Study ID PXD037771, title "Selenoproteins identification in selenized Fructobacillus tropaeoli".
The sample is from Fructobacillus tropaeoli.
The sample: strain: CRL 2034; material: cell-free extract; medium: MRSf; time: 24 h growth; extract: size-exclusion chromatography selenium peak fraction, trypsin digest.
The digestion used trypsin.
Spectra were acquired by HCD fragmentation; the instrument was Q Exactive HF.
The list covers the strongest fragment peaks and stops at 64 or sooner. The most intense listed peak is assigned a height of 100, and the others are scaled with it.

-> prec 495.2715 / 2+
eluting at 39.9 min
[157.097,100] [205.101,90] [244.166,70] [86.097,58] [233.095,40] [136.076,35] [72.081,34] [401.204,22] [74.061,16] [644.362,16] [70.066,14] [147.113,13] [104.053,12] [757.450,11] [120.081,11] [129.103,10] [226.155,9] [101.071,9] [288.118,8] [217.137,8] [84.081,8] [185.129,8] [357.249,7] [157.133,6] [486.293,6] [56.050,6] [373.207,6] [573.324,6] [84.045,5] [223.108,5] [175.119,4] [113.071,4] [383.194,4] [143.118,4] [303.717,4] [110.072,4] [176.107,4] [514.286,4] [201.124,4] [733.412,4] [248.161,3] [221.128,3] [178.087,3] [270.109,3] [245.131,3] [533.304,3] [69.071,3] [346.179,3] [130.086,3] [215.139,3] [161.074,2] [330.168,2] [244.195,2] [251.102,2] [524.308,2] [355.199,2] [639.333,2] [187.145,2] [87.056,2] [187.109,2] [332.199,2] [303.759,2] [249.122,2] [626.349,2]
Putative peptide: TMIATDIPK, probability 99%
Modified residues: none | Chemical formula: C43H76N10O14S | Theoretical neutral mass: 988.5263 Da | Precursor error: +2.1 ppm | Matched intensity: 60% | Cleavages seen: 6 of 8 | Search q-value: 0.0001 | Protein: Universal stress protein UspA (FTRO_0040140, A0A3F3HEM5) | Residues: 96-104 | Taxon: Fructobacillus tropaeoli | Observed mass: 988.528 Da | Order not fixed by the main ion series: T1-M2, T5-D6
Assigned peaks:
- 205.101: a2
- 244.166: y2
- 86.097: imm. L/I
- 233.095: b2
- 401.204: internal IATD
- 74.061: a1
- 644.362: y6
- 70.066: imm. P
- 147.113: y1
- 104.053: imm. M
- 757.450: y7
- 129.103: y1-18
- 226.155: y2-18
- 288.118: internal ATD
- 217.137: internal MI-28
- 84.081: imm. K-17
- 185.129: internal IA
- 357.249: y3
- 157.133: internal IA-28
- 573.324: y5
- 270.109: internal ATD-18
- 245.131: internal MI
- 346.179: b3
- 130.086: y1-17
- 330.168: internal TDI
- 626.349: y6-18